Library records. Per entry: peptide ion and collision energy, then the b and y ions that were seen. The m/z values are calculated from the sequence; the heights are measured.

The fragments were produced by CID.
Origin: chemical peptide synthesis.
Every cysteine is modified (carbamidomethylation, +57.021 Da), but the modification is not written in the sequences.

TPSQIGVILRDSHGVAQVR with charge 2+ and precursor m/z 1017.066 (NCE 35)
'629.373' '0.042' <y6>
'766.432' '0.083' <y7>
'810.471' '0.042' <y15(2+)>
'853.464' '1.000' <y8>
'874.500' '0.042' <y16(2+)>
'880.476' '0.083' <b17(2+)>
'909.540' '0.083' <b9>
'918.016' '0.333' <y17(2+)>
'930.010' '0.083' <b18(2+)>
'966.542' '0.083' <y18(2+)>
'968.491' '0.167' <y9>
'1065.641' '0.083' <b10>
'1180.668' '0.625' <b11>
'1859.013' '0.042' <b18>